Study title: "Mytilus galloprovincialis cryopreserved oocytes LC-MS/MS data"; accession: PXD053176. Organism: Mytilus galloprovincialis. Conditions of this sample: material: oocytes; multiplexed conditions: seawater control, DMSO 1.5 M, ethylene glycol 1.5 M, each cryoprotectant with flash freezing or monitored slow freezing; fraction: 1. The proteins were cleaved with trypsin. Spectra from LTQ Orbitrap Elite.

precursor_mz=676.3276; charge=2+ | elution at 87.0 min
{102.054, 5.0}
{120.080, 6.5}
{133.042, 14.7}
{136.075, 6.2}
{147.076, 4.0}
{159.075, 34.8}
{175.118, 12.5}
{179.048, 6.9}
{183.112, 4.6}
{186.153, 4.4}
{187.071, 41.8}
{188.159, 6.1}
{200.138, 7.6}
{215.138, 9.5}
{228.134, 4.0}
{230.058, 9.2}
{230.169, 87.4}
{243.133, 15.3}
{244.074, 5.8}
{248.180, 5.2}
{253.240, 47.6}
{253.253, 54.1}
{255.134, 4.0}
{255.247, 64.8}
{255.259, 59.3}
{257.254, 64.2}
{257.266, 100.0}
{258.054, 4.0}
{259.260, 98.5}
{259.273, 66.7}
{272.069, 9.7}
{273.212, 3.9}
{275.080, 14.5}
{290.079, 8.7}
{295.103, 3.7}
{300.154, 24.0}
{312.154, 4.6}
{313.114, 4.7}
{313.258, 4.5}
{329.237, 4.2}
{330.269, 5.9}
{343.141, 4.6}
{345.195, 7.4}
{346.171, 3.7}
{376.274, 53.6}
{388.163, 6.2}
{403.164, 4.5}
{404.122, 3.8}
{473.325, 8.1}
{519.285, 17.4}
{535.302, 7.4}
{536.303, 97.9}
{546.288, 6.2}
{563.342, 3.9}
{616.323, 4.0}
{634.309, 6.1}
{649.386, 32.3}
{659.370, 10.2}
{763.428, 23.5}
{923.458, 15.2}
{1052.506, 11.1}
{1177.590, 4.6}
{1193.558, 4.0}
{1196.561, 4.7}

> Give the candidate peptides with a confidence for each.
1) DALEC(+57.02)NIC(+57.02)K(+229.16) - 0.99

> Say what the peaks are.
376.274  y1
536.303  y2
649.386  y3
763.428  y4
923.458  y5
1052.506  y6
187.071  b2
300.154  b3
159.075  a2
388.163  int(C(+57.02)NI)
403.164  int(LEC(+57.02))
404.122  int(EC(+57.02)N)
102.054  E immonium
133.042  C(cam) immonium
230.169  intact tag

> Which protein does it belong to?
Saposin (MGAL_10B011361, A0A8B6D0W8), residues 62 to 70.

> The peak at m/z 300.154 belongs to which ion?
Ion: b3. m/z: 300.154. Corresponds to the first 3 residues (DAL), charge 1+.

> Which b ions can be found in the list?
b2 and b3.

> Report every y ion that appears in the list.
y1, y2, y3, y4, y5 and y6.